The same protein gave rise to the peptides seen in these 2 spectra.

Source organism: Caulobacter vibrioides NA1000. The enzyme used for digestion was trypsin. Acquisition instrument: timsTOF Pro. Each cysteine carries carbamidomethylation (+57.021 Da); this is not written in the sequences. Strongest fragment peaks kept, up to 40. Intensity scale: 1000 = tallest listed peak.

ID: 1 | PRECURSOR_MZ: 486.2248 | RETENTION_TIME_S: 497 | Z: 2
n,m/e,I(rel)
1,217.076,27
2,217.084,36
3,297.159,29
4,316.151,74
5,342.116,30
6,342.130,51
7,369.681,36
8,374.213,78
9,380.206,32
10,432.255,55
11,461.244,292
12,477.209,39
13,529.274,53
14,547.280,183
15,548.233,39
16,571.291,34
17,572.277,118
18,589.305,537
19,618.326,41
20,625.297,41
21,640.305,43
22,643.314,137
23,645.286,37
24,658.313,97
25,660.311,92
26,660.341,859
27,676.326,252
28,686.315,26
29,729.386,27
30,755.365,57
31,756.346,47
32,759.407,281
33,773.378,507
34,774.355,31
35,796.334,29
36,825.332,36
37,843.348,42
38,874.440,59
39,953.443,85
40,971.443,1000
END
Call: [Gln->pyro-Glu]-QSPEDREK
Assignment confidence: very high
Other contenders: none
What each peak is:
971.443 → parent
773.378 → y6
676.326 → y5
547.280 → y4
658.313 → y5-H2O
755.365 → y6-H2O
432.255 → y3
529.274 → y4-H2O
342.130 → PED internal
756.346 → y6-NH3
825.332 → b7

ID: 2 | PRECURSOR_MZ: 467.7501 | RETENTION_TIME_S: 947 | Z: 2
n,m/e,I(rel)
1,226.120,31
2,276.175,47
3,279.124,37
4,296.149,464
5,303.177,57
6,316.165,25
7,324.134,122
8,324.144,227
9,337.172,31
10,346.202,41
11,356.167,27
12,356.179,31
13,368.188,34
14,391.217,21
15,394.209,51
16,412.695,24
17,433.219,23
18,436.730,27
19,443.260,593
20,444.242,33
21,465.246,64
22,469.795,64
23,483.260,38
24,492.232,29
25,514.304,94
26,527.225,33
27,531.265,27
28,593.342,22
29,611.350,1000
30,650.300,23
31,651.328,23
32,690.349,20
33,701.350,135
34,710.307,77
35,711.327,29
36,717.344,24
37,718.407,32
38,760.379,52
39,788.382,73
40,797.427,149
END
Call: HWPAPAGAK
Assignment confidence: very high
Other contenders: none
What each peak is:
611.350 → y7
443.260 → y5
296.149 → a2
324.144 → b2
797.427 → y8
788.382 → b8
465.246 → PAPAGA internal
394.209 → PAPAG internal
226.120 → PAG internal
492.232 → b4
717.344 → b7

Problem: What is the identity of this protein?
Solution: Succinate dehydrogenase iron-sulfur subunit (CCNA_03641, A0A0H3CC40).

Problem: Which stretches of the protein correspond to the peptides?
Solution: HWPAPAGAK (17-25), QSPEDREK (157-164).

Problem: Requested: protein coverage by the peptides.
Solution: 17 out of 260 residues (7%).